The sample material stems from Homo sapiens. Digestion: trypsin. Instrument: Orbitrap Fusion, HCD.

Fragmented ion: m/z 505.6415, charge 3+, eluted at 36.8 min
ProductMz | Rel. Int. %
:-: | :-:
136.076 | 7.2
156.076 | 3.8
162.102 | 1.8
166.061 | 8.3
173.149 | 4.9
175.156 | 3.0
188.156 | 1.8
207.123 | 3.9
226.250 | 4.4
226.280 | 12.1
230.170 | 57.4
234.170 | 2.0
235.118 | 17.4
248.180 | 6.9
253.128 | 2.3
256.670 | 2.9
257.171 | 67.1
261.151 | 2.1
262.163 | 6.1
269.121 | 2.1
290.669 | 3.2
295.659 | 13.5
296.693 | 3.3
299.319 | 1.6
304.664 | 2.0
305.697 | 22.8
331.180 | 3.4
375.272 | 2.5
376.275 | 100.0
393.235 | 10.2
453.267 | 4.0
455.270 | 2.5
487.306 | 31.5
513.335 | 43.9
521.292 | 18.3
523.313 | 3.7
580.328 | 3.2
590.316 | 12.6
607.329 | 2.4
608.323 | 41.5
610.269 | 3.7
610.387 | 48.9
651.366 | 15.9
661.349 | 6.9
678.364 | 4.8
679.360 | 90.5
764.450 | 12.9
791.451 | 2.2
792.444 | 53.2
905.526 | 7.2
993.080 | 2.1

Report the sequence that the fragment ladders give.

Precursor: m/z 505.6415; charge: 3+; neutral mass: 1513.903 Da.

y-ion ladder, read starting at the C-terminus, from H2O plus a proton (19.018):
y1 376.275: +357.257 = K(+229.16)
y2 513.335: +137.060 = H
y3 610.387: +97.052 = P
Difference between MH+ and the last y ion: 904.52 = residues not identified by this step

For the b series, read from the N-terminus and start from a proton (1.007):
b1 393.235: +392.228 = Y with the terminal +229.16
b2 521.292: +128.057 = Q
b3 608.323: +87.031 = S
b4 679.360: +71.037 = A
b5 792.444: +113.084 = L/I
b6 905.526: +113.082 = L/I
MH+ minus water minus the last b ion: 591.37 = residues not identified by this step

Peptide match [+229.1629]-YQSALLPHK[+229.1629]; calc. mass 1513.902 Da. The ladders do not distinguish L from I.

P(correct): 0.99
Peak labels:
Y immonium: 136.076
internal PH-28: 207.123
cleaved tag: 230.170
internal PH: 235.118
y2^2: 257.171
y3^2: 305.697
y1: 376.275
b1: 393.235
y2: 513.335
b2: 521.292
a3: 580.328
b3-18: 590.316
b3: 608.323
y3: 610.387
a4: 651.366
b4-18: 661.349
b4: 679.360
a5: 764.450
b5: 792.444
b6: 905.526